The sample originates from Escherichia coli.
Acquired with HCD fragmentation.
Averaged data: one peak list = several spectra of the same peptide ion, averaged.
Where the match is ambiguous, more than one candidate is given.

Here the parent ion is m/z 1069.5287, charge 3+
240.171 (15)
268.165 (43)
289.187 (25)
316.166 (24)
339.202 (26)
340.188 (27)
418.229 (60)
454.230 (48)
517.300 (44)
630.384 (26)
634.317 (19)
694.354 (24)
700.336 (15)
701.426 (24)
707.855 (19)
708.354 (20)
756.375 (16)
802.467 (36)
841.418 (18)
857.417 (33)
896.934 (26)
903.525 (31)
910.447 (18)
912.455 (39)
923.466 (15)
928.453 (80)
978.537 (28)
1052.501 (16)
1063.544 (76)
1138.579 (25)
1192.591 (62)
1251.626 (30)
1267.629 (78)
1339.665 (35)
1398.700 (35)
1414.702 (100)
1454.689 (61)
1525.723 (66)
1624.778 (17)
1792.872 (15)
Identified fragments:
| m/z | ion |
|---|---|
| 1414.702 | b13 |
| 928.453 | b9 |
| 1267.629 | b12 |
| 1063.544 | y10 |
| 1525.723 | y14 |
| 1192.591 | y11 |
| 1454.689 | y13 |
| 418.229 | y4 |
| 454.230 | PAVAD internal |
| 517.300 | y5 |
| 268.165 | PAV internal |
| 802.467 | y8 |
| 1339.665 | y12 |
| 857.417 | b8 |
| 903.525 | y9 |
| 340.188 | PLE internal |
| 339.202 | PAVA internal |
| 630.384 | y6 |
| 896.934 | y17++ |
| 289.187 | y3 |
| 1138.579 | b11 |
| 701.426 | y7 |
| 316.166 | FPA internal |
| 694.354 | b7 |
| 708.354 | b13++ iso1 |
| 707.855 | b13++ |
| 634.317 | b12++ |
| 910.447 | b9-H2O |
| 1624.778 | y15 |
| 756.375 | b14++ |
| 1792.872 | y17 |
Likeliest peptide: LDGASLHF(+15.99)APLEFPAVADFEC(+57.02)TTALVEAAK [confident, 99%]
Calculated monoisotopic mass: 3205.5642 Da
Explained intensity: 85%
Bonds covered: 20 of 29
Residues whose order the peaks leave open: L1-H7, P10-L11, A28-K30